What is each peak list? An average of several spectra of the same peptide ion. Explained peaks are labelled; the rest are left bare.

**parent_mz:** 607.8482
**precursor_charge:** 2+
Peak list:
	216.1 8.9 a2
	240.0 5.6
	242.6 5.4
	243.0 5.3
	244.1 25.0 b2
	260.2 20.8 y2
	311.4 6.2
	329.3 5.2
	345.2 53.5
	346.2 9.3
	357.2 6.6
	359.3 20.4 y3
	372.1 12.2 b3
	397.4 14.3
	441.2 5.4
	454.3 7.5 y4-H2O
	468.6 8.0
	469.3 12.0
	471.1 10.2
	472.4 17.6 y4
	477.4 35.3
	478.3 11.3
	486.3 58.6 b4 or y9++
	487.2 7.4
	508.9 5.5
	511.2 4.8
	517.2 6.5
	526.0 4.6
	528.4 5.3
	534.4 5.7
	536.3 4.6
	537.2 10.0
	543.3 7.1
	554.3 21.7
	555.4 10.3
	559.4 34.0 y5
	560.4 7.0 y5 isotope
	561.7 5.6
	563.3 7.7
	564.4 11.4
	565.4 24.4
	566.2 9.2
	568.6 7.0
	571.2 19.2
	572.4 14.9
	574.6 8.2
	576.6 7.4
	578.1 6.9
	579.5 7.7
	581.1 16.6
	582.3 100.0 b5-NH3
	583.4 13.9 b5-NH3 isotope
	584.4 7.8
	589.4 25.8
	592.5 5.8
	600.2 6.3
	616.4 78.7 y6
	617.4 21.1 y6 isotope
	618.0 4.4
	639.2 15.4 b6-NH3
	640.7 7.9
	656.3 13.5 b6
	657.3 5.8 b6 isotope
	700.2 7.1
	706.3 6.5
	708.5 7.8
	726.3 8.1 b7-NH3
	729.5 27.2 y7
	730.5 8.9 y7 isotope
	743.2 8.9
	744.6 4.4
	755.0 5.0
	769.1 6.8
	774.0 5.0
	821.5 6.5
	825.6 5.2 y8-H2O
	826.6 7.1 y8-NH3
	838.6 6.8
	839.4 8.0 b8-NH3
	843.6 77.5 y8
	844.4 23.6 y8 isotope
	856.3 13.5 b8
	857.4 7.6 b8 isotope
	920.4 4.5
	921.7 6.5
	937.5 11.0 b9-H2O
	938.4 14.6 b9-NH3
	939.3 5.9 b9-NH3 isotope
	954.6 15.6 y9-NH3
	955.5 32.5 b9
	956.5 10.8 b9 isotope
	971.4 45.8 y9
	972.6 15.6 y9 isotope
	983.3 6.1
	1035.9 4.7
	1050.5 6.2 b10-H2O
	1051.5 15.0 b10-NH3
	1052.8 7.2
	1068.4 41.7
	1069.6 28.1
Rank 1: GWQNIGSLVIK 99%
PTMs: none
Formula: C56H91N15O15
Calculated mass: 1213.6819 Da
Intensity explained: 56%
Protein: Large ribosomal subunit protein uL1A (rpl102, O14363)
Residues the ladder does not order: G1-W2, I10-K11

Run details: Sampled organism(s): Schizosaccharomyces pombe. Fragmentation type: CID. Low-resolution MS/MS; allow 0.5 m/z on fragment masses.